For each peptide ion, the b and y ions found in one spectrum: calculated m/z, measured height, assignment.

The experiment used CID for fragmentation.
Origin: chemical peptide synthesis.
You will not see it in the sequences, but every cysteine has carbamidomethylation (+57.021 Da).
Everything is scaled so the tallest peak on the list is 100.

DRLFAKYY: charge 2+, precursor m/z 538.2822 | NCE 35
1) 266.6476  1 b4++
2) 272.1353  3 b2+
3) 272.6419  3 y4++
4) 366.2136  1 b6++
5) 385.2194  2 b3+
6) 402.7182  1 y6++
7) 473.2395  6 y3+
8) 532.2878  1 b4+
9) 544.2766  2 y4+
10) 603.3250  25 b5+
11) 691.3450  2 y5+
12) 731.4199  100 b6+
13) 804.4291  2 y6+
14) 894.4832  5 b7+

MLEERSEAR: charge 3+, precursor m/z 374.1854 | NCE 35
1) 175.1190  1 y1+
2) 231.6190  1 y4++
3) 245.1318  16 b2+
4) 246.1561  8 y2+
5) 309.6695  4 y5++
6) 330.1627  2 b5++
7) 373.6787  1 b6++
8) 438.2000  1 b7++
9) 438.7121  100 y7++
10) 462.2307  8 y4+
11) 473.7186  1 b8++
12) 495.2542  76 y8++
13) 503.2170  1 b4+
14) 746.3502  1 b6+

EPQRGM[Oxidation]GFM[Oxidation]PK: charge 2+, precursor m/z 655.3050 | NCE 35
1) 227.1026  4 b2+
2) 244.1656  57 y2+
3) 298.1490  3 y5++
4) 355.1612  2 b3+
5) 391.2010  13 y3+
6) 400.1775  1 y7++
7) 478.2281  9 y8++
8) 511.2623  12 b4+
9) 533.7259  15 b9++
10) 538.2694  4 y4+
11) 542.2573  23 y9++
12) 568.2838  6 b5+
13) 582.2523  100 b10++
14) 595.2908  19 y5+
15) 715.3192  11 b6+
16) 742.3262  1 y6+
17) 772.3406  3 b7+
18) 799.3477  15 y7+
19) 919.4091  19 b8+
20) 955.4488  6 y8+
21) 1066.4445  81 b9+
22) 1083.5074  3 y9+
23) 1163.4972  6 b10+
24) 1180.5602  1 y10+

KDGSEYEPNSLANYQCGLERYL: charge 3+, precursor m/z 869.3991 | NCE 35
1) 244.1292  1 b2+
2) 259.1163  1 b5++
3) 295.1652  9 y2+
4) 301.1506  1 b3+
5) 347.2001  1 y5++
6) 388.1827  1 b4+
7) 405.1692  1 b7++
8) 451.2664  17 y3+
9) 455.7262  2 y7++
10) 510.7171  3 b9++
11) 517.2253  3 b5+
12) 519.7555  6 y8++
13) 554.2331  3 b10++
14) 580.3090  22 y4+
15) 601.2872  12 y9++
16) 610.7751  10 b11++
17) 646.2937  16 b12++
18) 658.3086  8 y10++
19) 680.2886  12 b6+
20) 693.3930  10 y5+
21) 693.8271  10 y11++
22) 703.3151  12 b13++
23) 750.3692  28 y12++
24) 750.4145  28 y6+
25) 784.8468  38 b14++
26) 809.3312  39 b7+
27) 848.8761  30 b15++
28) 899.4330  52 y15++
29) 906.3840  1 b8+
30) 910.4451  33 y7+
31) 928.8914  19 b16++
32) 957.4022  7 b17++
33) 963.9543  9 y16++
34) 1013.9442  23 b18++
35) 1020.4269  5 b9+
36) 1038.5037  22 y8+
37) 1045.4860  2 y17++
38) 1078.4655  39 b19++
39) 1107.4589  3 b10+
40) 1153.5233  1 y19++
41) 1156.5160  100 b20++
42) 1182.0341  4 y20++
43) 1201.5670  11 y9+
44) 1220.5430  8 b11+
45) 1238.0477  20 b21++
46) 1239.5475  16 y21++
47) 1291.5801  10 b12+
48) 1315.6100  15 y10+
49) 1386.6471  8 y11+
50) 1405.6230  3 b13+
51) 1499.7311  1 y12+
52) 1568.6864  3 b14+
53) 1586.7632  1 y13+
54) 1696.7449  1 b15+
55) 1797.8589  1 y15+
56) 1913.7970  1 b17+

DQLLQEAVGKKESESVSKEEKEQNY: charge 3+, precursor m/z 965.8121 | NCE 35
1) 296.1241  3 y2+
2) 341.1638  1 y5++
3) 357.1768  34 b3+
4) 424.1827  4 y3+
5) 470.2064  12 y7++
6) 470.2609  12 b4+
7) 534.2538  2 y8++
8) 553.2253  4 y4+
9) 577.7698  2 y9++
10) 598.3195  5 b5+
11) 627.3041  3 y10++
12) 670.3644  15 b12++
13) 670.8201  15 y11++
14) 681.3203  23 y5+
15) 727.3621  12 b6+
16) 735.3414  4 y12++
17) 778.8574  16 y13++
18) 798.3992  16 b7+
19) 810.3629  26 y6+
20) 821.9178  4 b15++
21) 843.3787  12 y14++
22) 871.4520  16 b16++
23) 897.4677  21 b8+
24) 907.4261  38 y15++
25) 914.9680  9 b17++
26) 939.4054  37 y7+
27) 954.4891  13 b9+
28) 971.4736  5 y16++
29) 979.0154  34 b18++
30) 999.9844  84 y17++
31) 1043.5367  27 b19++
32) 1049.5186  51 y18++
33) 1067.5004  30 y8+
34) 1082.5841  2 b10+
35) 1085.0371  82 y19++
36) 1108.0581  51 b20++
37) 1149.5585  81 y20++
38) 1154.5323  57 y9+
39) 1172.1056  56 b21++
40) 1210.6790  8 b11+
41) 1213.5878  81 y21++
42) 1236.6268  53 b22++
43) 1253.6008  20 y10+
44) 1270.1298  100 y22++
45) 1300.6561  53 b23++
46) 1326.6718  54 y23++
47) 1339.7216  9 b12+
48) 1340.6328  23 y11+
49) 1357.6776  2 b24++
50) 1390.7010  1 y24++
51) 1426.7537  1 b13+
52) 1469.6754  2 y12+
53) 1555.7963  6 b14+
54) 1556.7075  11 y13+
55) 1642.8282  1 b15+
56) 1685.7501  3 y14+
57) 1741.8967  2 b16+
58) 1813.8450  2 y15+
59) 1828.9287  1 b17+
60) 1941.9399  1 y16+
61) 1957.0237  1 b18+
62) 1998.9614  1 y17+

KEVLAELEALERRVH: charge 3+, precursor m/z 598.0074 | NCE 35
1) 179.1103  1 b3++
2) 206.1268  1 y3++
3) 235.6523  1 b4++
4) 255.1452  1 y2+
5) 258.1448  4 b2+
6) 271.1708  1 b5++
7) 284.1773  7 y4++
8) 335.6921  1 b6++
9) 357.2133  3 b3+
10) 392.2342  1 b7++
11) 411.2463  1 y3+
12) 470.2973  4 b4+
13) 505.2805  3 y8++
14) 541.3344  3 b5+
15) 548.8160  2 b10++
16) 567.3474  5 y4+
17) 613.3373  1 b11++
18) 626.3439  11 y10++
19) 661.8624  36 y11++
20) 670.3770  3 b6+
21) 691.3879  1 b12++
22) 696.3900  1 y5+
23) 718.4044  44 y12++
24) 767.9387  100 y13++
25) 783.4611  3 b7+
26) 809.4741  1 y6+
27) 880.5112  1 y7+
28) 912.5037  3 b8+
29) 983.5408  1 b9+
30) 1009.5538  1 y8+
31) 1096.6249  1 b10+
32) 1122.6378  1 y9+
33) 1225.6675  2 b11+
34) 1251.6804  1 y10+
35) 1322.7175  1 y11+
36) 1381.7686  1 b12+
37) 1435.8016  1 y12+
38) 1537.8696  1 b13+

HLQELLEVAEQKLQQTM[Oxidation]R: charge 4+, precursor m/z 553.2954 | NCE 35
1) 175.1190  1 y1+
2) 190.1080  1 b3++
3) 212.1047  1 y3++
4) 251.1503  1 b2+
5) 276.1339  2 y4++
6) 307.5042  1 y7+++
7) 311.1714  5 b5++
8) 322.1544  1 y2+
9) 340.1632  2 y5++
10) 350.1905  1 y8+++
11) 367.7134  14 b6++
12) 379.2088  2 b3+
13) 393.2047  2 y9+++
14) 396.7053  2 y6++
15) 416.8837  13 y10+++
16) 423.2020  7 y3+
17) 432.2347  25 b7++
18) 449.9065  28 y11+++
19) 460.7527  11 y7++
20) 473.5928  7 b12+++
21) 481.7689  56 b8++
22) 492.9207  13 y12+++
23) 508.2514  14 b4+
24) 511.2875  6 b13+++
25) 517.2875  50 b9++
26) 524.7820  22 y8++
27) 530.6154  10 y13+++
28) 568.3101  1 y14+++
29) 581.8088  8 b10++
30) 589.3033  70 y9++
31) 596.6599  2 b15+++
32) 611.3243  3 y15+++
33) 621.3355  20 b5+
34) 624.8219  100 y10++
35) 630.3424  3 b16+++
36) 645.8381  3 b11++
37) 654.0104  1 y16+++
38) 674.3561  37 y11++
39) 679.3192  5 y5+
40) 679.3542  5 b17+++
41) 691.7051  2 y17+++
42) 709.8856  4 b12++
43) 734.4196  13 b6+
44) 738.8774  29 y12++
45) 766.4276  4 b13++
46) 792.4033  1 y6+
47) 795.4194  6 y13++
48) 830.4568  2 b14++
49) 863.4622  30 b7+
50) 894.4861  1 b15++
51) 916.4827  1 y15++
52) 920.4982  1 y7+
53) 945.0100  1 b16++
54) 962.5306  5 b8+
55) 980.5120  1 y16++
56) 1018.5277  1 b17++
57) 1033.5676  1 b9+
58) 1037.0541  1 y17++
59) 1048.5568  1 y8+
60) 1177.5994  1 y9+
61) 1290.6688  1 b11+

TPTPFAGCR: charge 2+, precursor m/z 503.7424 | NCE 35
1) 175.1190  16 y1+
2) 199.1077  22 b2+
3) 232.1077  3 y4++
4) 300.1554  22 b3+
5) 305.6419  11 y5++
6) 335.1496  4 y2+
7) 354.1683  28 y6++
8) 392.1711  14 y3+
9) 404.6922  79 y7++
10) 453.2185  25 y8++
11) 463.2082  25 y4+
12) 544.2766  7 b5+
13) 610.2766  45 y5+
14) 615.3137  9 b6+
15) 672.3351  6 b7+
16) 707.3293  100 y6+
17) 808.3770  18 y7+
18) 832.3658  9 b8+
19) 905.4298  2 y8+

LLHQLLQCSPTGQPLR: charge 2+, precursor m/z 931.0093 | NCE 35
1) 288.2030  1 y2+
2) 364.2343  5 b3+
3) 385.2558  24 y3+
4) 428.2378  1 y8++
5) 492.2929  10 b4+
6) 508.2531  1 y9++
7) 513.3143  5 y4+
8) 547.2948  1 b9++
9) 570.3358  10 y5+
10) 572.2824  2 y10++
11) 605.3770  23 b5+
12) 646.3450  1 b11++
13) 671.3835  4 y6+
14) 685.3665  2 y12++
15) 718.4610  31 b6+
16) 749.3958  4 y13++
17) 768.4363  38 y7+
18) 787.4114  2 b14++
19) 817.9252  100 y14++
20) 846.5196  28 b7+
21) 855.4683  38 y8+
22) 874.4672  13 y15++
23) 1006.5502  19 b8+
24) 1015.4990  36 y9+
25) 1093.5823  16 b9+
26) 1143.5575  45 y10+
27) 1190.6350  2 b10+
28) 1256.6416  36 y11+
29) 1291.6827  6 b11+
30) 1348.7042  4 b12+
31) 1369.7256  22 y12+
32) 1476.7628  31 b13+
33) 1497.7842  11 y13+
34) 1634.8431  1 y14+
35) 1686.8995  7 b15+

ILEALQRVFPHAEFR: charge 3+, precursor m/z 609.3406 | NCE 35
1) 175.1190  1 y1+
2) 226.1186  1 y3++
3) 227.1754  5 b2+
4) 322.1874  6 y2+
5) 330.1666  3 y5++
6) 356.2180  2 b3+
7) 378.6930  6 y6++
8) 412.7531  6 b7++
9) 427.2551  2 b4+
10) 451.2299  3 y3+
11) 452.2272  3 y7++
12) 462.2873  5 b8++
13) 522.2671  10 y4+
14) 535.8215  6 b9++
15) 540.3392  2 b5+
16) 584.3478  4 b10++
17) 643.8412  7 y10++
18) 652.8773  3 b11++
19) 659.3260  4 y5+
20) 668.3978  6 b6+
21) 688.3959  3 b12++
22) 700.3833  13 y11++
23) 735.9019  23 y12++
24) 752.9172  12 b13++
25) 756.3787  20 y6+
26) 800.4232  100 y13++
27) 824.4988  2 b7+
28) 826.4514  2 b14++
29) 856.9652  23 y14++
30) 903.4471  3 y7+
31) 923.5673  6 b8+
32) 1002.5156  1 y8+
33) 1070.6357  8 b9+
34) 1167.6885  1 b10+
35) 1399.7593  1 y11+

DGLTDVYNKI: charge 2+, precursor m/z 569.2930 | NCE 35
1) 173.0557  2 b2+
2) 260.1969  40 y2+
3) 286.1397  34 b3+
4) 374.2398  30 y3+
5) 376.2029  1 y6++
6) 387.1874  30 b4+
7) 426.7267  6 y7++
8) 483.2687  19 y8++
9) 502.2144  23 b5+
10) 503.7456  100 b9++
11) 511.7795  23 y9++
12) 537.3031  85 y4+
13) 601.2828  49 b6+
14) 636.3715  18 y5+
15) 751.3985  44 y6+
16) 764.3461  25 b7+
17) 852.4462  100 y7+
18) 878.3890  36 b8+
19) 1006.4840  51 b9+
20) 1022.5517  1 y9+

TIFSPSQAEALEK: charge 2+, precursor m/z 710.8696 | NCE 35
1) 215.1390  7 b2+
2) 276.1554  1 y2+
3) 362.2074  9 b3+
4) 389.2395  2 y3+
5) 438.2271  1 y8++
6) 449.2395  11 b4+
7) 460.2766  4 y4+
8) 486.7535  35 y9++
9) 530.2695  7 y10++
10) 546.2922  1 b5+
11) 589.3192  3 y5+
12) 603.8037  100 y11++
13) 633.3243  1 b6+
14) 660.3457  6 y12++
15) 660.3563  6 y6+
16) 761.3828  1 b7+
17) 788.4149  2 y7+
18) 832.4199  1 b8+
19) 875.4469  4 y8+
20) 961.4625  2 b9+
21) 972.4996  57 y9+
22) 1032.4996  1 b10+
23) 1059.5317  38 y10+
24) 1145.5837  2 b11+
25) 1206.6001  50 y11+
26) 1274.6263  2 b12+

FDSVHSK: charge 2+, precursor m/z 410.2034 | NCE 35
1) 147.1128  2 y1+
2) 234.1448  14 y2+
3) 263.1026  45 b2+
4) 279.1557  8 y5++
5) 293.6346  1 b5++
6) 336.6692  5 y6++
7) 337.1506  1 b6++
8) 350.1347  5 b3+
9) 371.2037  19 y3+
10) 449.2031  1 b4+
11) 470.2722  7 y4+
12) 557.3042  100 y5+
13) 586.2620  15 b5+
14) 672.3311  28 y6+
15) 673.2940  8 b6+

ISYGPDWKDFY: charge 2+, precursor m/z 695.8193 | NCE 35
1) 201.1234  1 b2+
2) 329.1496  7 y2+
3) 364.1867  1 b3+
4) 421.2082  7 b4+
5) 437.1925  1 y6++
6) 444.1765  1 y3+
7) 474.2347  1 b8++
8) 485.7189  12 y7++
9) 514.2296  3 y8++
10) 518.2609  1 b5+
11) 531.7482  4 b9++
12) 572.2715  16 y4+
13) 595.7613  100 y9++
14) 605.2824  24 b10++
15) 633.2878  11 b6+
16) 639.2773  10 y10++
17) 758.3508  19 y5+
18) 819.3672  9 b7+
19) 873.3777  2 y6+
20) 947.4622  5 b8+
21) 970.4305  36 y7+
22) 1027.4520  35 y8+
23) 1062.4891  15 b9+
24) 1190.5153  15 y9+
25) 1209.5575  29 b10+
26) 1277.5474  7 y10+